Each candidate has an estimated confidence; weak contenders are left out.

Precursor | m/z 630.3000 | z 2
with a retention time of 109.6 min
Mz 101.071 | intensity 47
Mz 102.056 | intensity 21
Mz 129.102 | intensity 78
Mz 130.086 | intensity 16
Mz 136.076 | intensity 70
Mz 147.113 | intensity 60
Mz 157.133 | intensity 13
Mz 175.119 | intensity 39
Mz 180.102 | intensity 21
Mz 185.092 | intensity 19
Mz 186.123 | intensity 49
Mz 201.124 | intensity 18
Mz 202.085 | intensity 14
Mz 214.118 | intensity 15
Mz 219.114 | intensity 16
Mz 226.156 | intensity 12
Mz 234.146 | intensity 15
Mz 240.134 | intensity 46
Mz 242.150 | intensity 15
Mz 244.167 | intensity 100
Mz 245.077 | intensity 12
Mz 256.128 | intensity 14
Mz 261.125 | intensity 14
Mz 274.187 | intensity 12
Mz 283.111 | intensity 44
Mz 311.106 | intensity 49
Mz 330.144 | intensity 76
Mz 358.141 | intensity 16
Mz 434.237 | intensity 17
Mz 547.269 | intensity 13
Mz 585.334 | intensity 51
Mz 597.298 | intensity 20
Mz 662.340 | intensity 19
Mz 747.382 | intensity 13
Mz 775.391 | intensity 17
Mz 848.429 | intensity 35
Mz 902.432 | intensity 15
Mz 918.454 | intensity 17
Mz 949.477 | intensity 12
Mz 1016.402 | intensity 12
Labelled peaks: 147.113 (y1) | 244.167 (y2) | 547.269 (y5) | 747.382 (y7) | 848.429 (y8) | 949.477 (y9) | 311.106 (b2) | 1016.402 (b9) | 129.102 (y1-H2O) | 130.086 (y1-NH3) | 226.156 (y2-H2O) | 283.111 (a2) | 136.076 (imm Y)
Hits:
#1 M[Oxidation]YTTSITSDPK	very likely, 90%
Elemental formula: C53H86N12O21S | Error: +8.2 ppm | Protein's organism: Homo sapiens

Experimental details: Species sampled: Homo sapiens. The erythroleukemia cell lines K562 and UT7 were analysed alongside, and each sample was split into SCX fractions. Recorded for this sample: material: cord blood-derived erythroid cells; fraction: SCX fraction 1; method: Q Exactive, label-free. The protein sample was treated with trypsin for digestion. Fragmentation used: HCD.